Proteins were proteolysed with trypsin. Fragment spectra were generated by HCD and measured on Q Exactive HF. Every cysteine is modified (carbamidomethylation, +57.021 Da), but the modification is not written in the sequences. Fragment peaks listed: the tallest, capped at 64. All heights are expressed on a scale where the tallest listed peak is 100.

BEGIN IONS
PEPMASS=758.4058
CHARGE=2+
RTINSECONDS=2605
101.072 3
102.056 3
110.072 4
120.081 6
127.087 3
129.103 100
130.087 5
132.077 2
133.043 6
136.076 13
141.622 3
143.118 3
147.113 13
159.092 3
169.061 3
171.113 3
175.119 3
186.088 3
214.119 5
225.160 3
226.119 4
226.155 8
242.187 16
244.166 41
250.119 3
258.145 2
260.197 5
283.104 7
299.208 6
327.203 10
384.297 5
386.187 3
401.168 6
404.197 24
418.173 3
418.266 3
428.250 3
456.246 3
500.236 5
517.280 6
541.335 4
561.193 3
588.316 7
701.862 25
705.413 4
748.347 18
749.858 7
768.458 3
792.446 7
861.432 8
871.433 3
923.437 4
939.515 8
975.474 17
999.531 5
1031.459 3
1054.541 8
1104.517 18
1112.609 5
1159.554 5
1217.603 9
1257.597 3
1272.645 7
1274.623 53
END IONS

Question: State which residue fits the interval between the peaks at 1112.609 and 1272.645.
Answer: The step is 160.036; cysteine (C) with carbamidomethylation has residue mass 160.031 and matches it.

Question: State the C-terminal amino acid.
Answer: Lysine (K).

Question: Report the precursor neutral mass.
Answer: 1514.797 Da, which is the difference m/z − 1.00728 multiplied by 2.

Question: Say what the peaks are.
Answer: 147.113 [y1] | 244.166 [y2] | 404.197 [y3] | 517.280 [y4] | 588.316 [y5] | 748.347 [y6] | 861.432 [y7] | 975.474 [y8] | 1104.517 [y9] | 1217.603 [y10] | 1274.623 [y11] | 701.862 [y12++] | 242.187 [b2] | 299.208 [b3] | 541.335 [b5] | 768.458 [b7] | 999.531 [b9] | 1112.609 [b10] | 1272.645 [b11] | 129.103 [y1-H2O] | 130.087 [y1-NH3] | 226.155 [y2-H2O] | 386.187 [y3-H2O] | 1257.597 [y11-NH3] | 225.160 [b2-NH3] | 143.118 [int(GL-CO)] | 171.113 [int(GL)] | 428.250 [int(KGLE)] | 102.056 [Imm-E] | 133.043 [Imm-C(cam)]

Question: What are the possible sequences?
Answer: LKGLENLCALCPK (confidence 99%)

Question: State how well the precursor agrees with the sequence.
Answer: That is an error of +1.4 ppm, since the calculated m/z is 758.4047.

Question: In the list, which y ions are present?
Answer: y1, y2, y3, y4, y5, y6, y7, y8, y9, y10, y11 and y12.